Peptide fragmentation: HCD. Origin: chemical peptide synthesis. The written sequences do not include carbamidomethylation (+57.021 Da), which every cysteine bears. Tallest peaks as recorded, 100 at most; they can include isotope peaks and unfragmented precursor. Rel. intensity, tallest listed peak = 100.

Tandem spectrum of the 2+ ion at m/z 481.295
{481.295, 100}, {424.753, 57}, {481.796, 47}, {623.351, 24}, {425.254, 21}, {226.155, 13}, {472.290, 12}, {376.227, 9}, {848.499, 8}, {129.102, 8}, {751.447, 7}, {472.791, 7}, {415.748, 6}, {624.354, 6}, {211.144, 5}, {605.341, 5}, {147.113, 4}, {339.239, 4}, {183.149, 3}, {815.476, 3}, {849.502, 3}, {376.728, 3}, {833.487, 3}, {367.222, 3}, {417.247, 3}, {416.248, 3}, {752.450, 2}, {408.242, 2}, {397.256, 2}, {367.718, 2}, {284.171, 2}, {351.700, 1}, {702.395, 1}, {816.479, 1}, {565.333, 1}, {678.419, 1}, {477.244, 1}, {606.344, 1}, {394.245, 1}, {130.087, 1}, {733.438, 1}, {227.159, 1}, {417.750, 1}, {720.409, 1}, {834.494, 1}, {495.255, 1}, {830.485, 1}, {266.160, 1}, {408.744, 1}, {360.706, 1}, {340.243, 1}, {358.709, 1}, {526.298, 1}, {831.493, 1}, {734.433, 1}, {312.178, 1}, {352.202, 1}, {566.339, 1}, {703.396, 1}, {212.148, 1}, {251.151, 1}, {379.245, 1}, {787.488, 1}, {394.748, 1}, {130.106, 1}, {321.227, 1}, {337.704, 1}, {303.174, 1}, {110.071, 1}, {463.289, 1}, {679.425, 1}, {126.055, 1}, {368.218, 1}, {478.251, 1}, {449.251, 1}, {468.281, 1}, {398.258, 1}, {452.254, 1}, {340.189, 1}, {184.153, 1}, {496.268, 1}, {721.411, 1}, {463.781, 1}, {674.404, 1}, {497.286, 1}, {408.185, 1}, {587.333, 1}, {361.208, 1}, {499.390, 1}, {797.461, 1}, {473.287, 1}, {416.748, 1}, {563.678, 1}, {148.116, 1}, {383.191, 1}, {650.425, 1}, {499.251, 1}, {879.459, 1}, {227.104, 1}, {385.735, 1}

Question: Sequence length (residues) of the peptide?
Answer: Its length is 8 residues.

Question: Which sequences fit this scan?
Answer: IPKPELHK - 0.99

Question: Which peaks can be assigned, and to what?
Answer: 481.295 -> p²⁺, 424.753 -> y7²⁺, 481.796 -> p²⁺ isotope, 623.351 -> y5, 425.254 -> y7²⁺ isotope, 226.155 -> PK internal, 472.290 -> p-H2O²⁺, 376.227 -> y6²⁺, 848.499 -> y7, 129.102 -> y1-H2O, 751.447 -> y6, 472.791 -> p-H2O²⁺ isotope, 415.748 -> y7-H2O²⁺, 624.354 -> y5 isotope, 211.144 -> b2, 605.341 -> y5-H2O, 147.113 -> y1, 339.239 -> b3, 183.149 -> a2, 815.476 -> b7, 849.502 -> y7 isotope, 376.728 -> y6²⁺ isotope, 367.222 -> y6-H2O²⁺, 416.248 -> y7-H2O²⁺ isotope, 752.450 -> y6 isotope, 408.242 -> b7²⁺, 397.256 -> y3, 367.718 -> y6-NH3²⁺, 284.171 -> y2, 702.395 -> PKPELH internal, 816.479 -> b7 isotope, 565.333 -> b5, 678.419 -> b6, 477.244 -> PELH internal, 606.344 -> y5-H2O isotope, 130.087 -> y1-NH3, 733.438 -> y6-H2O, 227.159 -> PK internal isotope, 830.485 -> y7-H2O, 266.160 -> y2-H2O, 408.744 -> b7²⁺ isotope, 340.243 -> b3 isotope, 526.298 -> y4, 831.493 -> y7-H2O isotope, 312.178 -> y5²⁺, 566.339 -> b5 isotope, 703.396 -> PKPELH internal isotope, 212.148 -> b2 isotope, 251.151 -> LH internal, 379.245 -> y3-H2O, 130.106 -> y1-H2O isotope, 321.227 -> b3-H2O, 303.174 -> y5-H2O²⁺, 110.071 -> imm. H, 679.425 -> b6 isotope, 368.218 -> y6-NH3²⁺ isotope, 478.251 -> PELH internal isotope, 468.281 -> KPEL internal, 398.258 -> y3 isotope, 452.254 -> PKPE internal, 340.189 -> PEL internal, 184.153 -> a2 isotope, 797.461 -> b7-H2O, 416.748 -> y7-H2O²⁺ 2nd isotope, 148.116 -> y1 isotope, 650.425 -> a6, 227.104 -> PE internal

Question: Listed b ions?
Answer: b2, b3, b5, b6 and b7.